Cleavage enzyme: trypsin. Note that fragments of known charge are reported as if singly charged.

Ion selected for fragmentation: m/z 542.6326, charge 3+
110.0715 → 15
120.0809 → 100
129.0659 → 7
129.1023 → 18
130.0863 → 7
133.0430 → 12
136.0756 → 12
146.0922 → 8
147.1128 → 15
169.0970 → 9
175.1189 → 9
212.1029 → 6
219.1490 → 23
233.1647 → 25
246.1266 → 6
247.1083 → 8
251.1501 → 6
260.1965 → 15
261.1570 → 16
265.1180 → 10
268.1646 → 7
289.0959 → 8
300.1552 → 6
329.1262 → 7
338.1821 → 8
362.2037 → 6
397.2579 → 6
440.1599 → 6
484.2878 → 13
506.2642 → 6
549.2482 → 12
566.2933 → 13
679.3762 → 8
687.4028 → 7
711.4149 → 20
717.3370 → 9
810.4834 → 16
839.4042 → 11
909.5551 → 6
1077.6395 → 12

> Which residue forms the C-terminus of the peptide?
Lysine [K].

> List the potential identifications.
FLQC(+57.02)PAVVNISHLK
Reliability: near certain, 99%

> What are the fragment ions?
110.0715 -> imm. H, 120.0809 -> imm. F, 129.1023 -> y1-18, 130.0863 -> y1-17, 133.0430 -> imm. C(cam), 147.1128 -> y1, 169.0970 -> internal-PA, 233.1647 -> a2, 251.1501 -> internal-HL, 260.1965 -> y2, 261.1570 -> b2, 268.1646 -> internal-PAV, 289.0959 -> internal-QC(+57.02), 329.1262 -> internal-C(+57.02)PA, 338.1821 -> internal-ISH, 397.2579 -> y3, 484.2878 -> y4, 549.2482 -> b4, 711.4149 -> y6, 717.3370 -> b6, 810.4834 -> y7, 909.5551 -> y8, 1077.6395 -> y10